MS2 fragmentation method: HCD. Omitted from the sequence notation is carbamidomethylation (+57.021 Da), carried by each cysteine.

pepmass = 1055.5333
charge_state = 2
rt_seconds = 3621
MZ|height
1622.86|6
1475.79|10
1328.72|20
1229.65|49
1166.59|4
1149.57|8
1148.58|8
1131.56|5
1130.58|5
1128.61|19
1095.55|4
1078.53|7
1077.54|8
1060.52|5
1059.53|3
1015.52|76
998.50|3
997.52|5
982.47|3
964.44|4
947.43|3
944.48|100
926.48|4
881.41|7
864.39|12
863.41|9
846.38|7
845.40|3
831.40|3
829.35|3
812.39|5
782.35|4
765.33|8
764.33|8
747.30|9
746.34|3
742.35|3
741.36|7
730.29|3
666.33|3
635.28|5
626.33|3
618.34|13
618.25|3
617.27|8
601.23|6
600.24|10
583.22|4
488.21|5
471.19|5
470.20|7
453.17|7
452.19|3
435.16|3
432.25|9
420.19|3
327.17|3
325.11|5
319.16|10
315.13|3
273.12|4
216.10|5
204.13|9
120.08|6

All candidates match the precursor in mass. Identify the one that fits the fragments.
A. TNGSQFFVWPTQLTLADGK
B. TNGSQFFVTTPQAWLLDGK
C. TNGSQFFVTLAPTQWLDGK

Answer: C
Tally of matched b and y ions: 12 for A, 15 for B and 19 for C.

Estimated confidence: confident, 99%
Explained peaks: immonium F 120.08 | y2 204.13 | b2 216.10 | b3 273.12 | y3 319.16 | PTQ internal 327.17 | GSQF internal 420.19 | y4 432.25 | b5-18 470.20 | b5-17 471.19 | b5 488.21 | b6-18 617.27 | b6-17 618.25 | PTQWL internal 626.33 | b6 635.28 | PTQWLD internal 741.36 | b7-18 764.33 | b7 782.35 | b8-18 863.41 | b8-17 864.39 | b8 881.41 | y8-18 926.48 | y8 944.48 | b9 982.47 | y9-18 997.52 | y9-17 998.50 | y9 1015.52 | b10-18 1077.54 | b10-17 1078.53 | b10 1095.55 | y10 1128.61 | b11-18 1148.58 | b11-17 1149.57 | b11 1166.59 | y11 1229.65 | y12 1328.72 | y13 1475.79 | y14 1622.86